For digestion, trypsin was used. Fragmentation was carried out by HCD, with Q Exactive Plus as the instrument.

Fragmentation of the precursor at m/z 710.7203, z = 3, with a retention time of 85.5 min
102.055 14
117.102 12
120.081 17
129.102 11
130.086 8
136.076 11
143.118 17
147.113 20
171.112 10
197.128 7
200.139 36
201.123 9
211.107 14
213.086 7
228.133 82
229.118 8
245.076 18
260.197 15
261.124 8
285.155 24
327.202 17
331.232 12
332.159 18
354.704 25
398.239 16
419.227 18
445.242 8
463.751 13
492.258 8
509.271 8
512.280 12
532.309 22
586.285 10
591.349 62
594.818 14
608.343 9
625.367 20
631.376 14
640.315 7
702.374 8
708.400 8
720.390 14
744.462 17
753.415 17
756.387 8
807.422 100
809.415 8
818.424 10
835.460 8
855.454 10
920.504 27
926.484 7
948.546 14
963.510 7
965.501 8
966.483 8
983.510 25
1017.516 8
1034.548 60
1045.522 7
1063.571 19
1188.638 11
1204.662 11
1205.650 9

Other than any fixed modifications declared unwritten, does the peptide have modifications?
No reportable modification.

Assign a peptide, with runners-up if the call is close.
VQVANITEAGINISEPYALK
Probability: 99%
Competing matches: n/a

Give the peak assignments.
y7 807.422, b2 228.133, y5 591.349, y9 1034.548, a2 200.139, y8 920.504, b10 983.510, internal VAN 285.155, y1 147.113, b6 625.367, internal PYA 332.159, internal VA-CO 143.118, b3 327.202, b4 398.239, y2 260.197, b2-NH3 211.107, y6 720.390, Imm-E 102.055, b5 512.280, y3 331.232, y11 1204.662, Imm-Y 136.076, y1-H2O 129.102, internal VA 171.112, b8 855.454, b6-NH3 608.343, internal IS 201.123, y1-NH3 130.086, b10-H2O 965.501, internal PY 261.124, y9-NH3 1017.516, b10-NH3 966.483, y6-H2O 702.374, y9-NH3(2+) 509.271, internal PYAL 445.242, b7-H2O 708.400, b9 926.484